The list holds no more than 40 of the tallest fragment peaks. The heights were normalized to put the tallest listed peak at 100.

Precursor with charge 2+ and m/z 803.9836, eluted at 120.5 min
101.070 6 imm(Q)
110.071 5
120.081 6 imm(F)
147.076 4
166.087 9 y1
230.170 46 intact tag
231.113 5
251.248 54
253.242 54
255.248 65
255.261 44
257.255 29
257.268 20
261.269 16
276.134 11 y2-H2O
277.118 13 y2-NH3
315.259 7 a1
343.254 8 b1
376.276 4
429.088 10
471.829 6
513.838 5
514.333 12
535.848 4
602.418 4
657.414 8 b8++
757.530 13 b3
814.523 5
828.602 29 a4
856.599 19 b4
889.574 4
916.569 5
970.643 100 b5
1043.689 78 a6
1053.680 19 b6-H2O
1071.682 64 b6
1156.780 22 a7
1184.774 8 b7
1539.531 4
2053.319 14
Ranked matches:
  (tmt)-IK(tmt)GVNTIEQF, 99%
PTMs: a TMT 6/10/11-plex tag on the N-terminus and a TMT 6/10/11-plex tag on K2
Calculated monoisotopic mass: 1605.9496 Da
Share of listed intensity explained: 56%
Order not fixed by the main ion series: K2-G3

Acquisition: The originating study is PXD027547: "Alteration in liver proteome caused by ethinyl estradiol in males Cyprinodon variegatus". The biological source of the sample is Cyprinodon variegatus. The study asks how the synthetic estrogen ethinyl estradiol changes the liver proteome of adult male sheepshead minnow. Fish were exposed to 100 ng/L ethinyl estradiol or a DMSO solvent control for 7 days. Five pools per treatment, each of three fish, were labelled in one TMT10-plex set and split into 8 fractions. Conditions of this sample: run type: fraction series; material: liver; sex: male; TMT mix: 5 ethinyl estradiol 100 ng/L pools and 5 solvent control (DMSO) pools; time: 7 days exposure. Proteins were proteolysed with trypsin. What were the spectra measured on? LTQ Orbitrap Elite.